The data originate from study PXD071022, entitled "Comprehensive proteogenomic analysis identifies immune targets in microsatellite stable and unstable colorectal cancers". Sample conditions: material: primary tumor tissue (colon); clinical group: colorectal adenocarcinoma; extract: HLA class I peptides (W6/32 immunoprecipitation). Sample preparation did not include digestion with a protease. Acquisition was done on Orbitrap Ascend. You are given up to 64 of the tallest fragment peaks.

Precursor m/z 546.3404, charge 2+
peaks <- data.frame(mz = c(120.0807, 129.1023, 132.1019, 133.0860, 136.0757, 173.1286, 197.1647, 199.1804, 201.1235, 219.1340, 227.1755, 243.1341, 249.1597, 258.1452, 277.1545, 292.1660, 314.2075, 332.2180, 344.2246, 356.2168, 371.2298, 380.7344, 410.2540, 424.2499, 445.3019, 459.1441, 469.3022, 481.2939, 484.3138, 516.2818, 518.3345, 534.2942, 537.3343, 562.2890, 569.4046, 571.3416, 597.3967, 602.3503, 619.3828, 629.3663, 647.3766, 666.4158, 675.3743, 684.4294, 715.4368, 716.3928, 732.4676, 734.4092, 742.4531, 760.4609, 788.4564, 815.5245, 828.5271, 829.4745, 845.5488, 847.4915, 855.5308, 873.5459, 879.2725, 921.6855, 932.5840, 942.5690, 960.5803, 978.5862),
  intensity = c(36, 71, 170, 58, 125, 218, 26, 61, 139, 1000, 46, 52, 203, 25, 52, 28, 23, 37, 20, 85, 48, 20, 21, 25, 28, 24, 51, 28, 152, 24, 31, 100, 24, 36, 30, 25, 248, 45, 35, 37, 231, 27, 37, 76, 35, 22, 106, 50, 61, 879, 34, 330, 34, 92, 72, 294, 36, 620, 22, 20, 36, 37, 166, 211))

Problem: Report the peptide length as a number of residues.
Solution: It contains 9 residues.

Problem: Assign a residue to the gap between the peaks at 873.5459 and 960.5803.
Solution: Subtraction gives 87.0344, which matches the residue mass of serine (S) (87.0320).

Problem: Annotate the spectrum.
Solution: y1 132.1019; y2 219.1340; y3 332.2180; y4 445.3019; y7 815.5245; y8 978.5862; b2 277.1545; b4 534.2942; b5 647.3766; b6 760.4609; b6^2+ 380.7344; b7 873.5459; b8 960.5803; y2-H2O 201.1235; y3-H2O 314.2075; b4-H2O 516.2818; b5-H2O 629.3663; b6-H2O 742.4531; b7-H2O 855.5308; b8-H2O 942.5690; a2 249.1597; a5 619.3828; a6 732.4676; a7 845.5488; a8 932.5840; parent-H2O^2+ 537.3343; int. LL-CO 199.1804; int. LL 227.1755; int. EL 243.1341; int. KE 258.1452; int. YK 292.1660; int. ELL 356.2168; int. KEL 371.2298; int. ELLI 469.3022; int. KELL 484.3138; immonium Y 136.0757

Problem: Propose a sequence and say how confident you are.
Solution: IYKELLISL, 99%